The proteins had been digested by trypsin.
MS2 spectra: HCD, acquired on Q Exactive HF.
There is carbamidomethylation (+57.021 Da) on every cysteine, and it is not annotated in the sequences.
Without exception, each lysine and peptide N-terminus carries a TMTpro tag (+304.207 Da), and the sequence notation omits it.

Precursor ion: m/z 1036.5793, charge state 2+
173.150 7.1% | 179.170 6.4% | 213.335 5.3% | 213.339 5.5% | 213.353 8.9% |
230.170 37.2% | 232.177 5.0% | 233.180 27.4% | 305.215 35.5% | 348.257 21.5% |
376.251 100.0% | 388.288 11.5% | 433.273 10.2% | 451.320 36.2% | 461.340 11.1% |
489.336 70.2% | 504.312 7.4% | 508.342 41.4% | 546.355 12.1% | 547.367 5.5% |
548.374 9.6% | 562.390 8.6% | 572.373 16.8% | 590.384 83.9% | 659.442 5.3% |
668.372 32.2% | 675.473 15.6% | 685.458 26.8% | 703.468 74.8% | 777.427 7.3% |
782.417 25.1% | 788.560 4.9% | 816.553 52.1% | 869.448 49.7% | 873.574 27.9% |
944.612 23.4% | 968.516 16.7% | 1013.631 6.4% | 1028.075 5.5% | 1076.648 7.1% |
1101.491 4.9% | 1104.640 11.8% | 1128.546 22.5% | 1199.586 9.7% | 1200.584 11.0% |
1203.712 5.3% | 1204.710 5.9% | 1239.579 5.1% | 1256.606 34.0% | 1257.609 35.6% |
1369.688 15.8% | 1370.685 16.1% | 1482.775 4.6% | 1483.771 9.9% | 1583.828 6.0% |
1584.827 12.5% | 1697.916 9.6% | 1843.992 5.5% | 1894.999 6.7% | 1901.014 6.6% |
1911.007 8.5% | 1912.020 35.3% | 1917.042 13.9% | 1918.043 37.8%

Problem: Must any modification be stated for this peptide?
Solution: No, nothing to report.

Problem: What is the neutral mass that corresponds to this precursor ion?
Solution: By the relation M = (m/z − 1.00728) × 2, M is 2071.144 Da.

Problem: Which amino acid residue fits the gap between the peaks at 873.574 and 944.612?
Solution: The interval measures 71.038 and matches alanine (A), residue mass 71.037.

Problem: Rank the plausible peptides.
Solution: ALTLLGACVSNCGK
Confidence in the match: 99%
Also possible: none close

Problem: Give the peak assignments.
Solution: b1 (376.25), b3 (590.38), b4 (703.47), b2 (489.34), b5 (816.55), y5 (869.45), y2 (508.34), y1 (451.32), y9 13C (1257.61), cleaved tag (305.22), y9 (1256.61), y3 (668.37), b6 (873.57), b4-H2O (685.46), y4 (782.42), b7 (944.61), y7 (1128.55), a1 (348.26), b3-H2O (572.37), y6 (968.52), y10 13C (1370.69), y10 (1369.69), a4 (675.47), b8 (1104.64), a2 (461.34), y8 13C (1200.58), y8 (1199.59), a3 (562.39), a8 (1076.65), y12 (1583.83), b9 13C (1204.71), precursor-NH3++ (1028.08), b9 (1203.71), y9-NH3 (1239.58), a5 (788.56), y11 (1482.78)

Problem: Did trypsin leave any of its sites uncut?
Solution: None were missed.

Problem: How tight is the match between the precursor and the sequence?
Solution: Theory gives m/z 1036.5780; the error is then +1.2 ppm.

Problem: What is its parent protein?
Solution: Signal transducing adapter molecule 1 (STAM, Q92783), residues 65 to 78.